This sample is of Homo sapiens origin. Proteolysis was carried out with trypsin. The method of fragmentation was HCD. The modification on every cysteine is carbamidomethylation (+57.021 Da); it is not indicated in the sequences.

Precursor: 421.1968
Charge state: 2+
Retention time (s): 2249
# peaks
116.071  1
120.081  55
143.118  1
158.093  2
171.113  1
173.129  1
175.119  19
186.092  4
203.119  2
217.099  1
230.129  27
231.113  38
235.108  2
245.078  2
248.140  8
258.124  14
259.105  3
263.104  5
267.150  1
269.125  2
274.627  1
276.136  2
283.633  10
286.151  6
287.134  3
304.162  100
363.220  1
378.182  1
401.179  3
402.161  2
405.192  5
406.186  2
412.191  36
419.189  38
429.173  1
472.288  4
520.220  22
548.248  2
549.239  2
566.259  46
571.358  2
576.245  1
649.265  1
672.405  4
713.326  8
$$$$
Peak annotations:
120.08,F immonium
158.09,y1-17
175.12,y1
235.11,int. FD-28
245.08,int. DE
248.14,a2
258.12,b2-18
259.11,b2-17
263.10,int. FD
274.63,y4-18^2+
276.14,b2
283.63,y4^2+
286.15,y2-18
287.13,y2-17
304.16,y2
401.18,y3-18
402.16,y3-17
405.19,b3-18
412.19,precursor-18^2+
419.19,y3
520.22,b4-18
548.25,y4-18
566.26,y4
649.27,b5-18
713.33,y5
First choice: QFFDER, very high, 99%
Formula: C38H52N10O12 | Monoisotopic mass: 840.3766 Da | Bond coverage: 5 of 5 | Source protein: Cytoplasmic dynein 1 intermediate chain 2 (DYNC1I2, Q13409) | Residues: 270-275 | Precursor neutral mass: 840.379 Da | Residues the ladder does not order: none